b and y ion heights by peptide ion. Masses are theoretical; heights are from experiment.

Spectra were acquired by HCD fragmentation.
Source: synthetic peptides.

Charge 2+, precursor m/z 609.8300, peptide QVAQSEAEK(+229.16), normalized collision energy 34
228.134 <0.29> <b2>
299.171 <0.32> <b3>
376.276 <0.40> <y1>
427.230 <0.08> <b4>
505.318 <0.42> <y2>
576.355 <0.69> <y3>
705.398 <0.41> <y4>
792.430 <1.00> <y5>
920.489 <0.27> <y6>
991.526 <0.70> <y7>

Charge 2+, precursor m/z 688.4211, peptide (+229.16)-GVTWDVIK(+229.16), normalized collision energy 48
287.192 <1.00> <b1>
376.276 <0.64> <y1>
386.260 <0.57> <b2>
487.308 <0.33> <b3>
489.360 <0.22> <y2>
588.428 <0.16> <y3>
673.387 <0.05> <b4>
703.455 <0.06> <y4>
788.414 <0.60> <b5>
887.482 <0.06> <b6>
889.534 <0.02> <y5>
990.582 <0.02> <y6>
1000.567 <0.01> <b7>

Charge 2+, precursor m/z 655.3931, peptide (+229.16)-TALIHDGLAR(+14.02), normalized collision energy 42
189.135 <0.71> <y1>
260.172 <0.04> <y2>
331.218 <0.23> <b1>
341.685 <0.02> <y6 2+>
373.256 <0.01> <y3>
383.245 <0.14> <b5 2+>
402.255 <0.48> <b2>
430.277 <1.00> <y4>
440.758 <0.33> <b6 2+>
469.269 <0.40> <b7 2+>
515.339 <0.78> <b3>
525.811 <0.05> <b8 2+>
545.304 <0.10> <y5>
561.329 <0.02> <b9 2+>
628.423 <0.51> <b4>
682.363 <0.12> <y6>
765.482 <0.05> <b5>
795.447 <0.06> <y7>
880.509 <0.10> <b6>
908.531 <0.05> <y8>
937.530 <0.06> <b7>
979.568 <0.06> <y9>
1050.615 <0.03> <b8>
1121.652 <0.02> <b9>

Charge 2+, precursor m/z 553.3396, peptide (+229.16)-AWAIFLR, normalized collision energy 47
175.119 <0.77> <y1>
288.203 <0.07> <y2>
301.207 <0.41> <b1>
435.271 <0.06> <y3>
487.287 <0.54> <b2>
548.355 <0.03> <y4>
558.324 <1.00> <b3>
619.393 <0.07> <y5>
671.408 <0.30> <b4>
805.472 <0.03> <y6>
818.476 <0.03> <b5>

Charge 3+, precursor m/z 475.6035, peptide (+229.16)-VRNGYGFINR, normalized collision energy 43
175.119 <1.00> <y1>
289.162 <0.28> <y2>
300.195 <0.03> <b3 2+>
402.246 <0.61> <y3>
438.748 <0.28> <b6 2+>
512.282 <0.24> <b7 2+>
549.314 <0.55> <y4>
599.383 <0.03> <b3>
826.421 <0.08> <y7>
876.489 <0.08> <b6>
1023.557 <0.17> <b7>
1096.565 <0.04> <y9>

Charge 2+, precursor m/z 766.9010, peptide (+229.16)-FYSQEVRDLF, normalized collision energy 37
166.086 <0.19> <y1>
377.239 <0.38> <b1>
540.302 <0.29> <b2>
550.298 <0.08> <y4>
570.306 <0.21> <b7 2+>
627.334 <0.35> <b3>
627.819 <0.84> <b8 2+>
649.367 <0.67> <y5>
684.361 <0.20> <b9 2+>
755.393 <0.53> <b4>
884.435 <1.00> <b5>
906.468 <0.13> <y7>
983.504 <0.22> <b6>
993.500 <0.32> <y8>
1156.563 <0.59> <y9>

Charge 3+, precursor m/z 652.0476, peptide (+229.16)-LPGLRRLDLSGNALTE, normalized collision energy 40
148.060 <0.48> <y1>
249.108 <0.73> <y2>
343.254 <0.48> <b1>
383.760 <0.03> <b5 2+>
461.811 <0.08> <b6 2+>
497.328 <0.05> <b3>
518.353 <0.06> <b7 2+>
575.867 <0.58> <b8 2+>
610.413 <0.05> <b4>
632.409 <0.03> <b9 2+>
675.925 <0.03> <b10 2+>
704.435 <0.12> <b11 2+>
761.457 <1.00> <b12 2+>
796.975 <0.39> <b13 2+>
806.444 <0.03> <y15 2+>
853.517 <0.05> <b14 2+>

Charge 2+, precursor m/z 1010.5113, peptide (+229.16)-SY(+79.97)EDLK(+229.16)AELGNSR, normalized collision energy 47
175.119 <1.00> <y1>
262.151 <0.44> <y2>
317.202 <1.00> <b1>
376.194 <0.19> <y3>
433.215 <0.49> <y4>
546.299 <0.97> <y5>
560.232 <0.14> <b2>
608.864 <0.07> <y9 2+>
637.825 <0.08> <b6 2+>
675.342 <0.21> <y6>
689.274 <0.20> <b3>
746.379 <0.27> <y7>
804.301 <0.93> <b4>
917.385 <0.14> <b5>
1216.721 <0.20> <y9>

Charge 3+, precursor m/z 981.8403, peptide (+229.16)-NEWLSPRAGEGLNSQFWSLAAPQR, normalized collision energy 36
175.119 <1.00> <y1>
344.213 <0.38> <b1>
400.230 <0.54> <y3>
471.267 <0.23> <y4>
473.256 <0.62> <b2>
542.305 <0.31> <y5>
655.389 <0.23> <y6>
659.335 <0.54> <b3>
685.357 <0.31> <b10 2+>
742.421 <0.69> <y7>
772.419 <0.54> <b4>
827.431 <0.31> <b13 2+>
859.451 <0.62> <b5>
870.947 <0.15> <b14 2+>
928.500 <0.69> <y8>
934.976 <0.62> <b15 2+>
1008.510 <0.69> <b16 2+>
1043.035 <0.31> <y19 2+>
1075.568 <0.54> <y9>
1086.551 <0.38> <y20 2+>
1101.550 <0.31> <b17 2+>
1145.066 <0.46> <b18 2+>
1201.608 <0.31> <b19 2+>
1203.627 <0.31> <y10>
1236.133 <0.62> <y22 2+>
1237.127 <0.46> <b20 2+>
1290.659 <0.23> <y11>
1300.654 <0.23> <y23 2+>
1385.201 <0.31> <b23 2+>

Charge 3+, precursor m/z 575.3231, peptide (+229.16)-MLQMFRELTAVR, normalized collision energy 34
175.119 <0.87> <y1>
274.187 <0.02> <y2>
361.211 <0.11> <b1>
422.754 <0.02> <y7 2+>
446.272 <0.19> <y4>
474.295 <0.12> <b2>
496.288 <0.05> <y8 2+>
518.785 <0.14> <b6 2+>
559.356 <0.20> <y5>
561.808 <0.04> <y9 2+>
583.307 <0.12> <b7 2+>
602.353 <0.32> <b3>
625.837 <0.08> <y10 2+>
639.849 <0.08> <b8 2+>
682.379 <1.00> <y11 2+>
688.399 <0.22> <y6>
690.372 <0.27> <b9 2+>
725.891 <0.71> <b10 2+>
733.394 <0.20> <b4>
775.425 <0.52> <b11 2+>
880.462 <0.04> <b5>

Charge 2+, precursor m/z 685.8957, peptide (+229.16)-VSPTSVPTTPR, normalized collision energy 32
175.119 <0.12> <y1>
272.172 <0.22> <y2>
329.239 <1.00> <b1>
373.219 <0.05> <y3>
416.271 <0.67> <b2>
474.267 <0.01> <y4>
571.320 <0.33> <y5>
614.371 <0.07> <b4>
670.388 <0.07> <y6>
701.403 <0.26> <b5>
757.420 <0.06> <y7>
800.472 <0.57> <b6>
858.468 <0.04> <y8>
955.521 <0.48> <y9>
1042.553 <0.70> <y10>
1099.620 <0.10> <b9>
1196.672 <0.03> <b10>

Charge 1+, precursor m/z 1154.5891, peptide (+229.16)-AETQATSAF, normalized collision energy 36
301.207 <0.38> <b1>
430.250 <0.70> <b2>
531.298 <0.50> <b3>
659.356 <1.00> <b4>
730.393 <0.60> <b5>
831.441 <0.33> <b6>
918.473 <0.17> <b7>